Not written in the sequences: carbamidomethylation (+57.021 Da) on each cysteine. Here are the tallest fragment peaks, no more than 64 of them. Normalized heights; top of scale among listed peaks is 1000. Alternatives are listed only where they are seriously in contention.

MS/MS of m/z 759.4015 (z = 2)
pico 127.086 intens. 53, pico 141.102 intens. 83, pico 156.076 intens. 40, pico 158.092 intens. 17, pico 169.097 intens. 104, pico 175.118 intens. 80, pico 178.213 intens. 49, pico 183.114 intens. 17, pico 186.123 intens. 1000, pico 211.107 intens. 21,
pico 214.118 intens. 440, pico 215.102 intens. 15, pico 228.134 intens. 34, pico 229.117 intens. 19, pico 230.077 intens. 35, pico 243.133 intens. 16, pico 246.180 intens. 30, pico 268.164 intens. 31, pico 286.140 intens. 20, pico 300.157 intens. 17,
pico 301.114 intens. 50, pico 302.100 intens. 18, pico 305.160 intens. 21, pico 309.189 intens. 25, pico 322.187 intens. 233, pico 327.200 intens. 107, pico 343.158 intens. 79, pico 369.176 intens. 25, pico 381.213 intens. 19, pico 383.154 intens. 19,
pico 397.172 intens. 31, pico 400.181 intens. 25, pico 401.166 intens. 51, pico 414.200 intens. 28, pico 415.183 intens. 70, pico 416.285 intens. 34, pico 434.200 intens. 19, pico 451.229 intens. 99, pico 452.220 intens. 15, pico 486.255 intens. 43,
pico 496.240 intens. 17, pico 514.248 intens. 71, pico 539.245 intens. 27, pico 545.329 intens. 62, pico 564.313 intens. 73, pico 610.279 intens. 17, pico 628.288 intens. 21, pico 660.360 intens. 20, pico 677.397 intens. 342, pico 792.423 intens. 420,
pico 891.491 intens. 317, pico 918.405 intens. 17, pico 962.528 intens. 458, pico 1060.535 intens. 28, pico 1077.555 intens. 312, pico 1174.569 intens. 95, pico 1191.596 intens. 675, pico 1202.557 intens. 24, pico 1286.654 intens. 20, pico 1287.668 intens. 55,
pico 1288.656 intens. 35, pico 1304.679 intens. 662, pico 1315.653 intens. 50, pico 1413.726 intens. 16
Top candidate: NVLNDAVDLLEFR 0.99
Calculated mass: 1516.7886 Da
Error: -0.1 ppm
Share of listed intensity explained: 84%
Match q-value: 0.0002
Neutral mass: 1516.788 Da
Stretches of unproven order: N1-V2
Fragment assignments: a2 at 186.123 | y10 at 1191.596 | y11 at 1304.679 | y8 at 962.528 | b2 at 214.118 | y6 at 792.423 | y5 at 677.397 | y7 at 891.491 | y9 at 1077.555 | y2 at 322.187 | b3 at 327.200 | y3 at 451.229 | y10-NH3 at 1174.569 | y1 at 175.118 | internal LND at 343.158 | y4 at 564.313 | internal DAVD at 401.166 | internal NDA at 301.114 | internal ND at 230.077 | internal LN at 228.134 | y9-NH3 at 1060.535 | internal LNDA at 414.200 | b5-NH3 at 539.245 | b3-H2O at 309.189 | internal NDAV at 400.181 | y2-NH3 at 305.160 | internal DAV at 286.140 | y3-NH3 at 434.200 | internal DL at 229.117 | b6-NH3 at 610.279 | y1-NH3 at 158.092 | internal LE at 243.133 | internal VD at 215.102

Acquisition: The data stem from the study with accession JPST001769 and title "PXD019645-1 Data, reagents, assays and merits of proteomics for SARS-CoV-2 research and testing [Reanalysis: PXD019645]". Proteins were cut into peptides with trypsin. Instrument of acquisition: Orbitrap Fusion Lumos.